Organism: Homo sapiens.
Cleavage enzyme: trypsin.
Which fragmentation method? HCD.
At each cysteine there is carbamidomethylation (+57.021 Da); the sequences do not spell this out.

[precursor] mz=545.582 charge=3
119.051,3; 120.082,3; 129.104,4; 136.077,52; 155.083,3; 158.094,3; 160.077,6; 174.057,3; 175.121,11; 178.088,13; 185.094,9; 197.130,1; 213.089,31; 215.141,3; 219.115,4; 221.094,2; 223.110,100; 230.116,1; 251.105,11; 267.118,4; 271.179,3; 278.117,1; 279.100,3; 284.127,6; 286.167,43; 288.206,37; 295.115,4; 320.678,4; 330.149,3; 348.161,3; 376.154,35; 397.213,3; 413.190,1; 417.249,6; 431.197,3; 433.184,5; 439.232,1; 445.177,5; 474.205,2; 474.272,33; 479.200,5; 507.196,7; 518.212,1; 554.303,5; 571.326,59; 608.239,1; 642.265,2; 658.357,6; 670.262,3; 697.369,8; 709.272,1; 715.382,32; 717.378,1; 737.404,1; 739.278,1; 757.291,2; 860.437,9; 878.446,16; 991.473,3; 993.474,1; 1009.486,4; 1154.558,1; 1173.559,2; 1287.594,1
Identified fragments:
mz,ion
136.077,Y immonium
155.083,internal PG
158.094,y1-NH3
175.121,y1
185.094,internal SP
213.089,internal PD
221.094,internal YG
223.110,a2
251.105,b2
267.118,internal YM-CO
271.179,y2-NH3
279.100,internal DY
284.127,internal PGE
286.167,y5++
288.206,y2
295.115,internal YM
320.678,y6-H2O++
330.149,b3-H2O
348.161,b3
376.154,internal YPD
397.213,internal PGEL
417.249,y3
445.177,b4-H2O
474.272,y4
507.196,internal PDYM
554.303,y5-NH3
571.326,y5
608.239,b5-H2O
658.357,y6
670.262,internal PDYMY
697.369,y7-H2O
715.382,y7
739.278,b6-H2O
757.291,b6
860.437,y8-H2O
878.446,y8
991.473,y9-H2O
1009.486,y9
Best hit: SYPDYMYGSPGELR, probability 0.99
Mods: none; Monoisotopic mass: 1633.7083 Da; Explained intensity: 89%; Backbone bonds with an ion: 11 of 13; Protein: Homeobox protein Hox-C9 (HOXC9, P31274); Position in protein: 137-150; Taxon: Homo sapiens; Order not shown by the fragments: S1-Y2, D4-Y5